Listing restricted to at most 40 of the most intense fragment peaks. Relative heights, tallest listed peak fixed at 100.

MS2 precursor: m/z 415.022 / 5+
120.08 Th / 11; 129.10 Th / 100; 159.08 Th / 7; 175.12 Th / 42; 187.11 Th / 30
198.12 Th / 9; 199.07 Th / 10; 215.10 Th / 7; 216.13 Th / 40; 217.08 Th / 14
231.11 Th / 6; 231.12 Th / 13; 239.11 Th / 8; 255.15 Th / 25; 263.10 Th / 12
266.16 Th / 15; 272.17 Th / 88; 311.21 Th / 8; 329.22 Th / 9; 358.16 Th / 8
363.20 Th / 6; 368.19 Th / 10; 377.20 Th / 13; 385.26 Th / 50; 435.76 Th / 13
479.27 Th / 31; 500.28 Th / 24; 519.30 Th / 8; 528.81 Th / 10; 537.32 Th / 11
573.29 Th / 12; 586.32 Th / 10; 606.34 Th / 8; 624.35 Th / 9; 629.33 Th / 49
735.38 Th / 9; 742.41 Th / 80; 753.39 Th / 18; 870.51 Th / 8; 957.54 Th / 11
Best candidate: KHTVASEFDVSKLEDLPR - confident
Mods: none
Chemical formula: C91H147N25O30
Calculated monoisotopic mass: 2070.0746 Da
Intensity explained: 84%
Bond coverage: 14 of 17
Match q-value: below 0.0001
Protein: L-asparagine amidohydrolase (ansA, A0AA86AQI4)
Measured neutral mass: 2070.074 Da
Identified fragments: 175.12 y1 | 272.17 y2 | 385.26 y3 | 500.28 y4 | 629.33 y5 | 742.41 y6 | 870.51 y7 | 435.76 y7 2+ | 957.54 y8 | 479.27 y8 2+ | 528.81 y9 2+ | 586.32 y10 2+ | 266.16 b2 | 537.32 b5 | 624.35 b6 | 753.39 b7 | 377.20 b7 2+ | 255.15 y2-NH3 | 519.30 b5-H2O | 606.34 b6-H2O | 735.38 b7-H2O | 368.19 b7-H2O 2+ | 159.08 int. AS | 187.11 int. VS | 198.12 int. SK-H2O | 199.07 int. SE-H2O | 215.10 int. DV | 216.13 int. SK | 217.08 int. SE | 239.11 int. HT | 263.10 int. FD | 311.21 int. SKL-H2O | 329.22 int. SKL | 358.16 int. LED | 120.08 imm(F)

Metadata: Species listed for the study: Sulfurospirillum multivorans and Sulfurospirillum cavolei NBRC 109482. Sample conditions: material: cells; extract: crude extract, short SDS gel cleanup. Cleaved with trypsin. Mass spectrometer Orbitrap Fusion, fragmentation HCD.